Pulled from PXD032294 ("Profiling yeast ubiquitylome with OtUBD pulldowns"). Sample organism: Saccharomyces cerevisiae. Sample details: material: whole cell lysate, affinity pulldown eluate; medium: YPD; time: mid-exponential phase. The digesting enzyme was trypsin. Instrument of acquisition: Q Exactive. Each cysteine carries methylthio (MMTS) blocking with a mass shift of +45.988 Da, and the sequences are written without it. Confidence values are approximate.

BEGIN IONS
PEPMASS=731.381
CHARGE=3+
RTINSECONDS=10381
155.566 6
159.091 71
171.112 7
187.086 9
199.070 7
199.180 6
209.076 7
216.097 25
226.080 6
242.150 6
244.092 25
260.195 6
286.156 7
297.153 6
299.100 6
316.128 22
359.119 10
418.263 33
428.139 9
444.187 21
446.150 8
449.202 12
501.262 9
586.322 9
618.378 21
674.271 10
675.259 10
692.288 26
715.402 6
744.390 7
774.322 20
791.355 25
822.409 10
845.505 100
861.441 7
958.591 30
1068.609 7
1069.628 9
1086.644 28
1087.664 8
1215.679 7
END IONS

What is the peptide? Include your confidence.
NEDSFVVWEQIINSLSALK (near certain, 99%)

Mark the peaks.
260.195 (y(2)+), 418.263 (y(4)+), 618.378 (y(6)+), 845.505 (y(8)+), 958.591 (y(9)+), 1086.644 (y(10)+), 1215.679 (y(11)+), 244.092 (b(2)+), 359.119 (b(3)+), 446.150 (b(4)+), 692.288 (b(6)+), 791.355 (b(7)+), 715.402 (y(7)-NH3+), 1069.628 (y(10)-NH3+), 226.080 (b(2)-H2O+), 428.139 (b(4)-H2O+), 674.271 (b(6)-H2O+), 675.259 (b(6)-NH3+), 774.322 (b(7)-NH3+), 216.097 (a(2)+), 242.150 (internal QI), 286.156 (internal VW), 316.128 (internal WE), 444.187 (internal WEQ), 449.202 (internal DSFV), 159.091 (W immonium)

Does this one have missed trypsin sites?
Count: 0.

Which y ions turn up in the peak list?
y2, y4, y6, y8, y9, y10 and y11.